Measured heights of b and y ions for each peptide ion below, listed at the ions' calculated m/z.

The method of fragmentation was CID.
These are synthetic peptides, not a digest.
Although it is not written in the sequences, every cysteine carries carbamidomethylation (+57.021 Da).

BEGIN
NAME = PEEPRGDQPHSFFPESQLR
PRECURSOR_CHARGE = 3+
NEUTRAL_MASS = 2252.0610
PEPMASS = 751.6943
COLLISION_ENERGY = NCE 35
(227.1026, 30) b2
(356.1452, 60) b3
(365.1981, 20) y6^2
(391.1774, 10) b7^2
(438.7323, 30) y7^2
(455.2067, 40) b8^2
(503.2936, 220) y4
(512.2665, 20) y8^2
(555.7825, 10) y9^2
(572.2625, 370) b10^2
(609.2991, 30) b5
(615.7785, 340) b11^2
(624.3120, 140) y10^2
(632.3362, 40) y5
(666.3206, 120) b6
(672.8384, 90) y11^2
(689.3127, 220) b12^2
(729.3890, 999) y6
(736.8677, 120) y12^2
(762.8469, 250) b13^2
(781.3475, 589) b7
(811.3734, 10) b14^2
(875.8947, 50) b15^2
(876.4574, 490) y7
(909.4061, 300) b8
(919.4106, 20) b16^2
(949.4688, 230) y16^2
(983.4399, 40) b17^2
(1006.4589, 30) b9
(1013.9901, 80) y17^2
(1023.5258, 320) y8
(1039.9819, 50) b18^2
(1078.5115, 40) y18^2
(1110.5579, 430) y9
(1143.5178, 20) b10
(1230.5498, 20) b11
(1247.6167, 50) y10
END

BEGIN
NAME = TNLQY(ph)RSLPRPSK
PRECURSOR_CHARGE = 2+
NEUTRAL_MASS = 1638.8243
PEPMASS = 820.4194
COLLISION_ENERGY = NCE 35
(329.1819, 10) b3
(331.1976, 30) y3
(472.2053, 10) b7^2
(487.2987, 20) y4
(584.3515, 180) y5
(592.3028, 20) y9^2
(655.3243, 290) b10^2
(656.3321, 70) y10^2
(697.4355, 50) y6
(700.2702, 20) b5
(703.8506, 30) b11^2
(712.8741, 999) y11^2
(747.3666, 110) b12^2
(769.8956, 30) y12^2
(784.4676, 140) y7
(856.3713, 20) b6
(943.4033, 20) b7
(1056.4874, 190) b8
(1153.5402, 10) b9
(1183.5984, 20) y9
(1309.6412, 70) b10
END

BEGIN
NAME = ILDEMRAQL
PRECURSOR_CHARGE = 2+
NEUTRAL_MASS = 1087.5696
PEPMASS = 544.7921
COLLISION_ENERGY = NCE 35
(227.1754, 260) b2
(260.1605, 50) y2
(331.1976, 30) y3
(342.2024, 120) b3
(415.2155, 10) b7^2
(431.7080, 110) y7^2
(471.2449, 80) b4
(479.2448, 529) b8^2
(487.2987, 170) y4
(488.2500, 100) y8^2
(602.2854, 70) b5
(618.3392, 190) y5
(747.3818, 150) y6
(758.3865, 110) b6
(829.4236, 90) b7
(862.4088, 999) y7
(957.4822, 80) b8
(975.4928, 60) y8
END

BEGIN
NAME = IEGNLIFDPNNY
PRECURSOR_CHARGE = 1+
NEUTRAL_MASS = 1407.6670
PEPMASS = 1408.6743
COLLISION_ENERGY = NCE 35
(414.1983, 10) b4
(507.2198, 430) y4
(527.2824, 50) b5
(622.2467, 150) y5
(640.3665, 90) b6
(769.3151, 190) y6
(787.4349, 80) b7
(882.3992, 150) y7
(902.4618, 999) b8
(995.4833, 70) y8
(999.5146, 70) b9
(1109.5262, 30) y9
(1113.5575, 170) b10
(1166.5476, 140) y10
(1227.6005, 260) b11
(1295.5902, 30) y11
END

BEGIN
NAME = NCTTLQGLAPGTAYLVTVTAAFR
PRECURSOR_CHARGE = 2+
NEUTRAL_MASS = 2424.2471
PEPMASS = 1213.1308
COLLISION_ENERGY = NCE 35
(565.3093, 60) y5
(590.2603, 10) b5
(664.3777, 20) y6
(718.3188, 20) b6
(765.4254, 90) y7
(854.4750, 20) y17^2
(864.4938, 50) y8
(888.4244, 60) b8
(959.4615, 210) b9
(977.5778, 30) y9
(1056.5143, 20) b10
(1140.6411, 50) y10
(1285.6205, 10) b13
(1312.7260, 10) y12
(1369.7474, 10) y13
(1448.6838, 20) b14
(1466.8002, 999) y14
(1537.8373, 330) y15
(1561.7679, 20) b15
(1650.9214, 30) y16
(1660.8363, 50) b16
(1707.9429, 120) y17
(1761.8840, 10) b17
(1836.0015, 40) y18
(1860.9524, 40) b18
(1949.0854, 10) y19
END

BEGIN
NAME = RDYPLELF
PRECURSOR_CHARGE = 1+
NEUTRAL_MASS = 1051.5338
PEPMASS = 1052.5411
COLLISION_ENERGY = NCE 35
(435.1987, 60) b3
(532.2514, 10) b4
(618.3497, 60) y5
(645.3355, 130) b5
(774.3781, 999) b6
(781.4131, 80) y6
(887.4622, 360) b7
END

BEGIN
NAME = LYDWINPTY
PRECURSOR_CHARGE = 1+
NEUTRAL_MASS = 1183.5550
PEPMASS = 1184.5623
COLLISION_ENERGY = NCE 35
(380.1816, 90) y3
(392.1816, 50) b3
(494.2245, 410) y4
(578.2609, 170) b4
(607.3086, 50) y5
(691.3450, 220) b5
(793.3879, 60) y6
(805.3879, 999) b6
(902.4407, 80) b7
(908.4149, 60) y7
(1003.4883, 220) b8
END

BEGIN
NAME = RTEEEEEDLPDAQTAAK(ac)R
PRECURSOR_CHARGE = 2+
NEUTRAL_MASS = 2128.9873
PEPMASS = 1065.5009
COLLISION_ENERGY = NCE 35
(387.1987, 30) b3
(516.2413, 30) b4
(645.2839, 40) b5
(774.3264, 60) b6
(787.4421, 649) y7
(807.8839, 20) y14^2
(902.4690, 30) y8
(903.3690, 100) b7
(999.5218, 130) y9
(1018.3960, 999) b8
(1112.6058, 759) y10
(1131.4800, 90) b9
(1227.6328, 80) y11
(1228.5328, 30) b10
(1343.5597, 460) b11
(1356.6754, 60) y12
(1414.5968, 20) b12
(1485.7180, 50) y13
(1542.6554, 20) b13
(1614.7606, 40) y14
(1714.7402, 30) b15
(1743.8032, 20) y15
(1785.7773, 10) b16
(1955.8828, 30) b17
(1973.8934, 10) y17
END

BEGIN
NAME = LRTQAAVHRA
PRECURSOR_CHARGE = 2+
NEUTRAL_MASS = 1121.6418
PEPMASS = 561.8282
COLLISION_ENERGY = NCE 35
(270.1924, 70) b2
(277.1639, 98) y5^2
(371.2401, 28) b3
(383.2150, 155) y3
(427.2356, 56) y8^2
(439.2538, 84) b8^2
(482.2834, 141) y4
(499.2987, 28) b4
(505.2861, 98) y9^2
(517.3043, 886) b9^2
(553.3205, 999) y5
(624.3576, 169) y6
(641.3729, 42) b6
(740.4413, 295) b7
(752.4162, 70) y7
(853.4639, 394) y8
(877.5002, 113) b8
END

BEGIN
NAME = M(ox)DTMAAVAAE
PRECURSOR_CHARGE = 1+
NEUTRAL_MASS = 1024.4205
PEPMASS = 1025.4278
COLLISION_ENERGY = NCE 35
(460.2402, 20) y5
(531.2773, 30) y6
(566.1949, 60) b5
(637.2320, 160) b6
(662.3178, 10) y7
(736.3004, 679) b7
(763.3655, 50) y8
(807.3375, 699) b8
(878.3746, 999) b9
END

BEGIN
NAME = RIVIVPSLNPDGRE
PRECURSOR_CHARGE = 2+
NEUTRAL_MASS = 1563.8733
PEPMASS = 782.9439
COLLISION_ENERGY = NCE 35
(270.1924, 20) b2
(304.1616, 20) y2
(361.1830, 619) y3
(369.2609, 20) b3
(482.3449, 50) b4
(492.7409, 10) y9^2
(496.8162, 10) b9^2
(542.2751, 60) y10^2
(573.2627, 50) y5
(581.4133, 150) b5
(598.8171, 10) y11^2
(602.8561, 10) b11^2
(648.3513, 10) y12^2
(678.4661, 20) b6
(687.3057, 40) y6
(704.8934, 30) y13^2
(709.4174, 370) b13^2
(765.4981, 200) b7
(800.3897, 20) y7
(878.5822, 60) b8
(887.4218, 20) y8
(984.4745, 210) y9
(992.6251, 220) b9
(1083.5430, 60) y10
(1089.6779, 10) b10
(1196.6270, 40) y11
(1204.7048, 999) b11
(1261.7263, 20) b12
(1295.6954, 50) y12
(1408.7794, 80) y13
END

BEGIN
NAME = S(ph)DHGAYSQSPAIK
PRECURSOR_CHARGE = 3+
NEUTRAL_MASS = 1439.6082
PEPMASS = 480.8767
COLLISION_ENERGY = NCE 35
(147.1128, 60) y1
(166.1206, 50) y3^2
(214.6470, 60) y4^2
(258.1630, 140) y5^2
(260.1969, 40) y2
(274.5787, 80) b5^2
(283.0326, 40) b2
(322.1923, 160) y6^2
(331.2340, 70) y3
(365.7083, 420) y7^2
(399.6263, 240) b7^2
(420.0915, 70) b3
(428.2867, 490) y4
(447.2400, 210) y8^2
(463.6556, 999) b8^2
(477.1129, 10) b4
(507.1717, 190) b9^2
(511.2693, 50) y10^2
(515.3188, 929) y5
(548.1501, 170) b5
(555.6981, 40) b10^2
(579.7988, 30) y11^2
(591.2166, 80) b11^2
(637.3122, 40) y12^2
(643.3774, 370) y6
(647.7586, 200) b12^2
(711.2134, 360) b6
(730.4094, 80) y7
(798.2454, 70) b7
(926.3040, 20) b8
END

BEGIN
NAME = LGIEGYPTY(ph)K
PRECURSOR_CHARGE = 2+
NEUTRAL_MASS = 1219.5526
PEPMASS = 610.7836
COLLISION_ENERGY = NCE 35
(284.1969, 80) b3
(390.1425, 50) y2
(413.2395, 170) b4
(469.1888, 20) y7^2
(470.2609, 50) b5
(491.1902, 30) y3
(525.7308, 230) y8^2
(554.2416, 40) y9^2
(588.2429, 999) y4
(633.3243, 200) b6
(730.3770, 10) b7
(751.3062, 210) y5
(808.3277, 819) y6
(831.4247, 20) b8
(937.3703, 350) y7
(1050.4543, 30) y8
(1074.4543, 30) b9
(1107.4758, 80) y9
END